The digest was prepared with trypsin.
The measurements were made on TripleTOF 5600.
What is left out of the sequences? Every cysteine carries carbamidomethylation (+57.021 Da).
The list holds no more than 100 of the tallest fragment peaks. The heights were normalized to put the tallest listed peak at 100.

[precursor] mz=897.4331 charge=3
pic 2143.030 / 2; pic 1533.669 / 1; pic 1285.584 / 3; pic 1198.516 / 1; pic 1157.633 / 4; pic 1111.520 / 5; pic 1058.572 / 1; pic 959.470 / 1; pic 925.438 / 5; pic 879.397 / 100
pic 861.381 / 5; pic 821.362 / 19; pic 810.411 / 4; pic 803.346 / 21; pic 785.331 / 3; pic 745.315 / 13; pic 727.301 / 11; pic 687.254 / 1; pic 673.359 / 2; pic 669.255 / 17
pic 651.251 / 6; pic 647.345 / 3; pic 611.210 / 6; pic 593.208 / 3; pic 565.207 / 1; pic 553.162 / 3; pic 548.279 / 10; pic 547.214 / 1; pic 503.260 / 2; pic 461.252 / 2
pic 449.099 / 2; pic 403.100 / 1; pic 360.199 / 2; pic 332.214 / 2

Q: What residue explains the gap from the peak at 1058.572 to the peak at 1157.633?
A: Observed difference: 99.061. Matching residue: valine (V). Residue mass: 99.068.

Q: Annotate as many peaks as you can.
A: {"360.199": "y3", "461.252": "y4", "503.260": "b5", "548.279": "y5", "647.345": "y6", "673.359": "b7", "810.411": "y7", "925.438": "y8", "1058.572": "b11", "1111.520": "y9", "1157.633": "b12", "1285.584": "y11", "1533.669": "y13", "2143.030": "b20"}

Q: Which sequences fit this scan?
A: FQGAVGLGTQVVTM(ox)SSWDYVSTGQR
ID confidence: 99%
Other contenders: -

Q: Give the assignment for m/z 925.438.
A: At m/z 925.438 the ion is y8, which denotes the last 8 residues (DYVSTGQR), charge 1+.

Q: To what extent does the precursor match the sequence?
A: Using the theoretical m/z of 897.4341, one obtains an error of -1.2 ppm.

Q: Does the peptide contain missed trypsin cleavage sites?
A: No missed cleavages.

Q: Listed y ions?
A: y3, y4, y5, y6, y7, y8, y9, y11 and y13.